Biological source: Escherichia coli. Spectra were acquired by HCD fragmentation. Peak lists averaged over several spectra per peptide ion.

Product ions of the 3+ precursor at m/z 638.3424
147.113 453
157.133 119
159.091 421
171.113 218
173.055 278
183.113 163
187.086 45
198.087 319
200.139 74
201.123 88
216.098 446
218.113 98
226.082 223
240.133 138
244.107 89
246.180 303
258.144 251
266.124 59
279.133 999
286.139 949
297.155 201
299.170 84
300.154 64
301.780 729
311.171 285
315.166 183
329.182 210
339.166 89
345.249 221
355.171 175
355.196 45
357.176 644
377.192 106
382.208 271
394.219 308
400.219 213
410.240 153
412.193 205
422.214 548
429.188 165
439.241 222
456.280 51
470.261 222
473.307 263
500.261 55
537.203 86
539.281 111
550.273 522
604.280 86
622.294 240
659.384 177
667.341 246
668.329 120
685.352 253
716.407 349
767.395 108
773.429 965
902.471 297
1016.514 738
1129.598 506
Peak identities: 147.113 is y1 | 159.091 is imm. W | 171.113 is GL internal | 173.055 is b2 | 183.113 is TV-H2O internal | 198.087 is NT-H2O internal | 201.123 is TV internal | 216.098 is NT internal | 244.107 is GW internal | 246.180 is y2 | 258.144 is a3 | 286.139 is b3 | 297.155 is NTV-H2O internal | 299.170 is ALN internal | 315.166 is NTV internal | 329.182 is a4 | 339.166 is b4-H2O | 345.249 is y3 | 357.176 is b4 | 400.219 is ALNT internal | 429.188 is GGWQ internal | 456.280 is y4-NH3 | 470.261 is b5 | 473.307 is y4 | 659.384 is y5 | 667.341 is b7-H2O | 668.329 is b7-NH3 | 685.352 is b7 | 716.407 is y6 | 767.395 is b8-NH3 | 773.429 is y7 | 902.471 is y8 | 1016.514 is y9 | 1129.598 is y10
Rank 1: DGLALNTVINEGGWQVVK
Certainty: very strong
Theoretical neutral mass: 1912.0054 Da
Explained intensity: 63%
Cleavages seen: 15 of 17